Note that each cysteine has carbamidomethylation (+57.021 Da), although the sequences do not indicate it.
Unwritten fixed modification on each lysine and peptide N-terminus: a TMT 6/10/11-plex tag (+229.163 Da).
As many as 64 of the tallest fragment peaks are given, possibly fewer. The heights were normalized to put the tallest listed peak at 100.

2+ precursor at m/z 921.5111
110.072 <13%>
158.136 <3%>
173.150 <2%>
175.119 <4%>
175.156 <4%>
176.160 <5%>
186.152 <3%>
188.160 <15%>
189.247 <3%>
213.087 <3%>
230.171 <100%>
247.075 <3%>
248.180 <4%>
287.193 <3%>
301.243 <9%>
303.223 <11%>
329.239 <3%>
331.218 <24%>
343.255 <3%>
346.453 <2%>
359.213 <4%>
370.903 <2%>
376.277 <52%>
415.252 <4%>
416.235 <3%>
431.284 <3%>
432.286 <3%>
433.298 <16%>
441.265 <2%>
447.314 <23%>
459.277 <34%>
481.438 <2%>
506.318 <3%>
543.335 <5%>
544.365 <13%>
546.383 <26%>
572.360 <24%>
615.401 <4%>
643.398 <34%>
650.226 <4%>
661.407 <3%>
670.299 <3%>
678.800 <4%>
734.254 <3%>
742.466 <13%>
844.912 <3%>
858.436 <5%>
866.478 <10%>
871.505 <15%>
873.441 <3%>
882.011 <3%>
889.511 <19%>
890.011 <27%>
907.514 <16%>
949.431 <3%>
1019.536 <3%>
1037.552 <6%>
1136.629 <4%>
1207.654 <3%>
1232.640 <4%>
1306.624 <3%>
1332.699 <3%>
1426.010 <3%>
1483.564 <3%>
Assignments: y1 +K (376.28), y2 +A (447.31), y3 +V (546.38), y4 +D (661.41), b1 +T (331.22), b2 +Q (459.28), b3 +L (572.36), b4 +A (643.40), b5 +V (742.47), b6 +E (871.51), y6-CH4SO (907.51), b2-H2O (441.27), b9-CH4SO (1232.64), a1 (303.22), a2 (431.28), a3 (544.37), a4 (615.40), precursor-CH4SO++ (889.51), cleaved tag (230.17), precursor-CH4SO++ M+1 (890.01)
ID: TQLAVEM[Oxidation]YDVAK
Reliability: 99%
Mods: oxidation on M7
Calculated monoisotopic mass: 1841.0010 Da
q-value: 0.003
Protein match: RB1-inducible coiled-coil protein 1 (Rb1cc1, Q9ESK9)
Order not shown by the fragments: M7-Y8

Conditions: Material from Mus musculus was analysed. Sample details: strain: C57BL/6 background; material: tibialis anterior muscle; health: mixed: healthy and Duchenne muscular dystrophy models; time: 80 weeks of age; multiplexed genotypes: wild type, mdx, mdx52 (3 mice each); fraction: IEF fraction 44. Protease for the digest: trypsin. Note that the data were acquired on Q Exactive with HCD fragmentation.